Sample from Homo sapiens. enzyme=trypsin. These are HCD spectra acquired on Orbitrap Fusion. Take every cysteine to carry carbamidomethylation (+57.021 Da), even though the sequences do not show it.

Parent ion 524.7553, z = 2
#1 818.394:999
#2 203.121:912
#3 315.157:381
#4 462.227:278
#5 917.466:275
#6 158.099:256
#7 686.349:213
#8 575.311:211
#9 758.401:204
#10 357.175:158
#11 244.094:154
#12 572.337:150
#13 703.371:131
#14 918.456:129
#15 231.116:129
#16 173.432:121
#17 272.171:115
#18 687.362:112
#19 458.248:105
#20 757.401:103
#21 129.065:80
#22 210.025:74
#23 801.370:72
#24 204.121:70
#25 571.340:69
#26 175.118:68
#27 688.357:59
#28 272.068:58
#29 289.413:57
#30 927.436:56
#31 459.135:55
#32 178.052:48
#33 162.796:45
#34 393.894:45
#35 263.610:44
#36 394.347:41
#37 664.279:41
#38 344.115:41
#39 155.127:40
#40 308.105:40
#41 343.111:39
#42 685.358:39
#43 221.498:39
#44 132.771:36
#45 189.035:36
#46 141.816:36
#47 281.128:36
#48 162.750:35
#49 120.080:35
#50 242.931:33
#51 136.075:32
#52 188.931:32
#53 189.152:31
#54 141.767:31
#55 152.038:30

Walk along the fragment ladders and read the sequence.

The 2+ precursor at m/z 524.7553 corresponds to a neutral mass of 1047.496 Da.

Take water plus a proton (19.018) as the start and read the y series from the C-terminus:
y1 155.127: +136.109 = K(+8.01)
y2 315.157: +160.030 = C(+57.02)
y3 462.227: +147.070 = F
y4 575.311: +113.084 = L/I
y5 703.371: +128.060 = Q
y6 818.394: +115.023 = D
y7 917.466: +99.072 = V
Spacing between the final y ion and MH+: 131.04 = M

The matching sequence is MVDQLFCK(+8), which has a calculated mass of 1047.497 Da. The mass differences alone cannot distinguish L from I.

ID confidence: secure
Ions assigned: 120.08 imm. F, 155.13 y1, 203.12 a2, 231.12 b2, 244.09 internal DQ, 308.11 internal FC, 315.16 y2, 357.18 internal DQL, 462.23 y3, 575.31 y4, 686.35 y5-NH3, 703.37 y5, 801.37 y6-NH3, 818.39 y6, 917.47 y7